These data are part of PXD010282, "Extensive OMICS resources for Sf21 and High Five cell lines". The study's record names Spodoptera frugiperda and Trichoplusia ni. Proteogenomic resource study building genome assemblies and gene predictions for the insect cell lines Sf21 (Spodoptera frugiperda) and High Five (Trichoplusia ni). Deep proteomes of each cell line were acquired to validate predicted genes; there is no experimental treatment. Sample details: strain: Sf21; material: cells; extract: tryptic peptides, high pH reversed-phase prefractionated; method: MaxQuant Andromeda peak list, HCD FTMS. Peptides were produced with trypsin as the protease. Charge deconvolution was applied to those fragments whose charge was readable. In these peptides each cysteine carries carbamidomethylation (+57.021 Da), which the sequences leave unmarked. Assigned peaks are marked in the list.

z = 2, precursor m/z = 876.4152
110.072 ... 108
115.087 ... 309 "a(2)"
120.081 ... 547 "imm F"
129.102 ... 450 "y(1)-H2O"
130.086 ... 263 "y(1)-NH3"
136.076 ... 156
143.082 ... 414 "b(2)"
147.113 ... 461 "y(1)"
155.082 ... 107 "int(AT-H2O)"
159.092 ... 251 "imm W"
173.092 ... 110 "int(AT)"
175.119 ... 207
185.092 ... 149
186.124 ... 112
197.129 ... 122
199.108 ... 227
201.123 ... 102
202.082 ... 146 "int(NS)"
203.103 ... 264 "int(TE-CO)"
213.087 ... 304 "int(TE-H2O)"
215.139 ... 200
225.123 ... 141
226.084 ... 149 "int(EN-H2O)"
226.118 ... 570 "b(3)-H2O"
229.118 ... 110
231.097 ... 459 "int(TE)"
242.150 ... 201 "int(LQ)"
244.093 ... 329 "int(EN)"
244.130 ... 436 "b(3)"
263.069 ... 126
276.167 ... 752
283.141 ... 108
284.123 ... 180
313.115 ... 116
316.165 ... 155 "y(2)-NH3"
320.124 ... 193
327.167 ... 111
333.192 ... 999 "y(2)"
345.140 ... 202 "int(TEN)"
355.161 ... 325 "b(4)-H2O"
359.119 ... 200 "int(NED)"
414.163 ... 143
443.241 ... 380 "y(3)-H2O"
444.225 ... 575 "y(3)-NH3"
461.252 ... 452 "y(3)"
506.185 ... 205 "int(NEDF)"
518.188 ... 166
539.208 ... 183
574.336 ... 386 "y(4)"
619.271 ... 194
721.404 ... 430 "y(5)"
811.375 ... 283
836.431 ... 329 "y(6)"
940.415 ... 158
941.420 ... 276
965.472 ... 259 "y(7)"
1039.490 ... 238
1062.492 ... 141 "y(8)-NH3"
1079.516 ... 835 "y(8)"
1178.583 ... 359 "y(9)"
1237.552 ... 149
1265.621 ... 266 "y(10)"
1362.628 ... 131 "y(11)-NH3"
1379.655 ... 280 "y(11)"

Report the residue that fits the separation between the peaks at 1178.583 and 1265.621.
Measured gap 87.038 versus residue mass 87.032: a match to serine (S).

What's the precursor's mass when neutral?
Computed: 1750.816 Da. Method: (m/z − 1.00728) × 2.

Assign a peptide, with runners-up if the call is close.
AATENSVNEDFLQWK
Confidence in the match: 0.99

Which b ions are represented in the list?
b2 and b3.

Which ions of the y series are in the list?
y1, y2, y3, y4, y5, y6, y7, y8, y9, y10 and y11.